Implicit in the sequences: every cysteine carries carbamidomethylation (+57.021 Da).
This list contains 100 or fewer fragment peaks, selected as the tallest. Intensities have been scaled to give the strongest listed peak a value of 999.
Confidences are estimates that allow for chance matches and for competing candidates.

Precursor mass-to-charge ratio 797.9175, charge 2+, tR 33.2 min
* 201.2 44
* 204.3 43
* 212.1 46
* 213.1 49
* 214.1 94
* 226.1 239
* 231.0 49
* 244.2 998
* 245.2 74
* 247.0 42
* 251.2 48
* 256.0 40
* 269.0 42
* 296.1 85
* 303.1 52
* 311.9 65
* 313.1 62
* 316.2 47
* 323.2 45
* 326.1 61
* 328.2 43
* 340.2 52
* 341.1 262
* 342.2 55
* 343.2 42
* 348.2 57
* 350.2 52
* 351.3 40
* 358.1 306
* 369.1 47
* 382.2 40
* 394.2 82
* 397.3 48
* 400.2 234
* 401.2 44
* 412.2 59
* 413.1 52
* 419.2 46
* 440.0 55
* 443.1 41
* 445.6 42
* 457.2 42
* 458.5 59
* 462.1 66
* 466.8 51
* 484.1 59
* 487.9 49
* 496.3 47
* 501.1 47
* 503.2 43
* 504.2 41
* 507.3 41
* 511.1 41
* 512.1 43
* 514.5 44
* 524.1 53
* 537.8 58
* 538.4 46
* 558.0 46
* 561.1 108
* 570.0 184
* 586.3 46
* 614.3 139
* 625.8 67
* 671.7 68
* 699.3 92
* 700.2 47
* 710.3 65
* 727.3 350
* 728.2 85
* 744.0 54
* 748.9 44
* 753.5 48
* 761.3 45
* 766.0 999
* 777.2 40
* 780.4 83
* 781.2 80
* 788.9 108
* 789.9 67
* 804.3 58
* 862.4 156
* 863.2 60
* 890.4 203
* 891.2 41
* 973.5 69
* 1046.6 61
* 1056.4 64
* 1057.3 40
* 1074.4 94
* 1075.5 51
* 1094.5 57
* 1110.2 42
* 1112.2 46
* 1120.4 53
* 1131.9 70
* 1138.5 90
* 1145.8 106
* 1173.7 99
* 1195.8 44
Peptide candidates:
1. GRADTLIYM[Oxidation]TVNPK	99%
Modifications: oxidation on M9; Molecular formula: C69H115N19O22S; Theoretical neutral mass: 1593.8185 Da; Matched intensity: 43%; Measured neutral mass: 1593.820 Da; Order not shown by the fragments: G1-R2, A3-D4, M9-T10, P13-K14
Ion assignments:
244.2	y2 +PK
358.1	y3 +N
457.2	y4 +V
1094.5	y9
214.1	b2 +GR
400.2	b4 +AD
501.1	b5 +T
614.3	b6 +L
727.3	b7 +I
890.4	b8 +Y
1138.5	b10 +M[Oxidation]T
570.0	b10^2+
226.1	y2-H2O
341.1	y3-NH3
382.2	b4-H2O
710.3	b7-NH3
1120.4	b10-H2O
586.3	a6
862.4	a8
788.9	precursor-H2O^2+
401.2	b4 isotope
728.2	b7 isotope
891.2	b8 isotope

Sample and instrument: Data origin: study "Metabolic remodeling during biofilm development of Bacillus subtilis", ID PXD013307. The biological material was derived from Bacillus subtilis subsp. subtilis NCIB 3610 = ATCC 6051 = DSM 10. The proteins were cleaved with trypsin. Peptide fragmentation: HCD. Fragments were measured at unit resolution, so match them within 0.5 m/z.